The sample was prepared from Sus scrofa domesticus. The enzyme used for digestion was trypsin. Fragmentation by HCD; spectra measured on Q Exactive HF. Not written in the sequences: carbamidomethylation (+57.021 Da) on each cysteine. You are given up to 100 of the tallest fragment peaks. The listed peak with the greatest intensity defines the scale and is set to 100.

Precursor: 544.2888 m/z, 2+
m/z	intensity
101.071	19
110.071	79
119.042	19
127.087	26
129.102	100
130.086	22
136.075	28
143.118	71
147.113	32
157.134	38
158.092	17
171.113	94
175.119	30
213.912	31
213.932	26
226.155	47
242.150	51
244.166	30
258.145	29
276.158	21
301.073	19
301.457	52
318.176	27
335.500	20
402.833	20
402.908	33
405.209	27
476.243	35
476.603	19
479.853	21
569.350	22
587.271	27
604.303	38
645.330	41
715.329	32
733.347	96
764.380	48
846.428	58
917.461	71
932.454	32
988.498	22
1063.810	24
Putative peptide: VAALEQASGGGK, confident
Modifications: none; Calculated mass: 1086.5669 Da; Precursor mass error: -3.6 ppm; Matched intensity: 52%; Backbone bonds with an ion: 9 of 11; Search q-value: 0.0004; Measured neutral mass: 1086.563 Da; Order taken from the database: none
What each peak is: 147.113 y1 | 318.176 y4 | 405.209 y5 | 476.243 y6 | 604.303 y7 | 733.347 y8 | 846.428 y9 | 917.461 y10 | 988.498 y11 | 171.113 b2 | 242.150 b3 | 129.102 y1-18 | 130.086 y1-17 | 587.271 y7-17 | 715.329 y8-18 | 143.118 a2 | 101.071 imm. Q